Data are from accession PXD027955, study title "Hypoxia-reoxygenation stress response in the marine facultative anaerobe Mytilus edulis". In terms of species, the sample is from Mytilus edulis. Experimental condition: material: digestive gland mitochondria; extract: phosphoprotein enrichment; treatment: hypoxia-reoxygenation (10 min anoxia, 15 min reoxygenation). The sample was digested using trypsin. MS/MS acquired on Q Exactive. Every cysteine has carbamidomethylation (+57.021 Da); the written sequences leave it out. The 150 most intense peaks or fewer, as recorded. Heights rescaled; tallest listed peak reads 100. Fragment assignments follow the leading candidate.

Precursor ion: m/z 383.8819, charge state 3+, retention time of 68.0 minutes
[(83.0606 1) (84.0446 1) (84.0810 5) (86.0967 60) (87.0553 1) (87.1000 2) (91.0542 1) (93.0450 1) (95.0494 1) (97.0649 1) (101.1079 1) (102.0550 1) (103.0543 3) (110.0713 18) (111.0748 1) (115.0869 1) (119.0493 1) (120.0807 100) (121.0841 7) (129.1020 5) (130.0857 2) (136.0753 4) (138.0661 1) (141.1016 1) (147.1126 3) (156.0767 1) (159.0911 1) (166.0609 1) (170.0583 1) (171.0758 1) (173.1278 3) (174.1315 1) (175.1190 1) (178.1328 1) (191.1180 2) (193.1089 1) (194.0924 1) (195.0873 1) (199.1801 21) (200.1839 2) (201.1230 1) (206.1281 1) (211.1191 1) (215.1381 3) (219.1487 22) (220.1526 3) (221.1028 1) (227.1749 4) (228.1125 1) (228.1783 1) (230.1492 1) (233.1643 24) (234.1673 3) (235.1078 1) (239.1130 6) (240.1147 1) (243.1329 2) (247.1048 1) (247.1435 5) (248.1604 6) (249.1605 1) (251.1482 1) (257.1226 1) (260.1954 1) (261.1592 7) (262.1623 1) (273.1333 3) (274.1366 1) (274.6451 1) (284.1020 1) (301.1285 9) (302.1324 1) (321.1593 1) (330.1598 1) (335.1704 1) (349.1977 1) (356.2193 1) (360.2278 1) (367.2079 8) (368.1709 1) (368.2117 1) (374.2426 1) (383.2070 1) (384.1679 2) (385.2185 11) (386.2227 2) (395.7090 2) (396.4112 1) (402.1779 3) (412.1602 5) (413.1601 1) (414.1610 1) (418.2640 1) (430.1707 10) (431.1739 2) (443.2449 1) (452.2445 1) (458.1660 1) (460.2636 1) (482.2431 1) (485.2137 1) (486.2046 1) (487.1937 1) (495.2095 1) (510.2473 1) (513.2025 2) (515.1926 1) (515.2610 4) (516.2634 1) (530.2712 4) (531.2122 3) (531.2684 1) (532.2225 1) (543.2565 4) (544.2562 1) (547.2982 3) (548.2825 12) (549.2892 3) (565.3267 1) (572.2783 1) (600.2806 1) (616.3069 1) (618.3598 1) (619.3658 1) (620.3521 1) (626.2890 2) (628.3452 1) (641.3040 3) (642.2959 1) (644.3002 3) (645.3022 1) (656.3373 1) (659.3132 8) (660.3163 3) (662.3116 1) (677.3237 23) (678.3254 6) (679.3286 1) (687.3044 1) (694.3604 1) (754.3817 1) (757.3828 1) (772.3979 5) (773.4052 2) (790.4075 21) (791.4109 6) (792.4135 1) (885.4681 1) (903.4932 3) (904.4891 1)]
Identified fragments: 120.0807 -> immonium F, 86.0967 -> immonium L/I, 233.1643 -> int(FL-28), 677.3237 -> y5, 219.1487 -> a2, 199.1801 -> int(LI-28), 790.4075 -> y6, 110.0713 -> immonium H, 548.2825 -> y4, 430.1707 -> int(EYH), 301.1285 -> int(YH), 659.3132 -> y5-18, 367.2079 -> y3-18, 261.1592 -> int(FL), 121.0841 -> immonium F+i, 239.1130 -> int(HT), 248.1604 -> y2, 678.3254 -> y5+i, 791.4109 -> y6+i, 247.1435 -> b2, 84.0810 -> immonium K-17, 412.1602 -> int(EYH-18), 772.3979 -> y6-18, 129.1020 -> y1-18, 530.2712 -> y4-18, 136.0753 -> immonium Y, 227.1749 -> int(LI), 543.2565 -> int(IEYH), 147.1126 -> y1, 402.1779 -> int(YHT), 273.1333 -> int(YH-28), 903.4932 -> y7, 220.1526 -> a2+i, 549.2892 -> y4+i, 660.3163 -> y5-18+i, 234.1673 -> int(FL-28)+i, 215.1381 -> int(IE-28), 87.1000 -> immonium L/I+i, 395.7090 -> y6^2, 243.1329 -> int(IE), 384.1679 -> int(YHT-18), 130.0857 -> y1-17, 431.1739 -> int(EYH)+i, 200.1839 -> int(LI-28)+i, 773.4052 -> y6-18+i, 368.2117 -> y3-18+i, 102.0550 -> immonium E, 84.0446 -> immonium E-18, 221.1028 -> int(HT-18), 544.2562 -> int(IEYH)+i, 230.1492 -> y2-18, 792.4135 -> y6+2i, 904.4891 -> y7+i, 356.2193 -> int(LIE), 679.3286 -> y5+2i, 302.1324 -> int(YH)+i, 240.1147 -> int(HT)+i, 330.1598 -> y5-18^2, 274.6451 -> y4^2, 262.1623 -> int(FL)+i, 111.0748 -> immonium H+i, 360.2278 -> b3, 443.2449 -> y7-18^2, 274.1366 -> int(YH-28)+i, 374.2426 -> int(FLI), 413.1601 -> int(EYH-18)+i, 211.1191 -> int(HT-28), 228.1783 -> int(LI)+i, 101.1079 -> immonium K
Best match: VFLIEYHTK
Assignment confidence: firm
Formula: C56H84N12O14; Monoisotopic mass: 1148.6230 Da; Explained intensity: 87%; Cleavages seen: 6 of 8; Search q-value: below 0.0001; Order not shown by the fragments: V1-F2, Y6-H7